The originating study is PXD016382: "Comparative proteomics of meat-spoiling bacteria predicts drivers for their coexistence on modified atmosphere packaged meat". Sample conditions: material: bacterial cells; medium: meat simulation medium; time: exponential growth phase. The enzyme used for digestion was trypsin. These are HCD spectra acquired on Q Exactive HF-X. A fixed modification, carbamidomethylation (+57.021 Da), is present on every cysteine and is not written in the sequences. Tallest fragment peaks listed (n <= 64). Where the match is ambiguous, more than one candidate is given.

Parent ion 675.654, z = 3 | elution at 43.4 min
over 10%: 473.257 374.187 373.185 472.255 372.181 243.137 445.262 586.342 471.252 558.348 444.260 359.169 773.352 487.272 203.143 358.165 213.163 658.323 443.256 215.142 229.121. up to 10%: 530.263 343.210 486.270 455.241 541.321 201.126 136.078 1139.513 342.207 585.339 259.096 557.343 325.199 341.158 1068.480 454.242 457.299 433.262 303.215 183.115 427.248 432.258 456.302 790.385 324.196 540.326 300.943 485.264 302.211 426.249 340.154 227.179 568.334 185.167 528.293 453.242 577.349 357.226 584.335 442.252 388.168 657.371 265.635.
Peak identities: 530.263 y4, 265.635 y4^2+, 658.323 y6, 773.352 y7, 790.385 b8, 1068.480 b10, 1139.513 b11, 136.078 imm. Y
Ranking:
1. K[+27.9949]GFAEASAYDAIDGAPEER [20%]
2. KGFAEAS[+27.9949]AYDAIDGAPEER [15%]
The doubt is over which residue is modified.
Precursor neutral mass: 2023.940 Da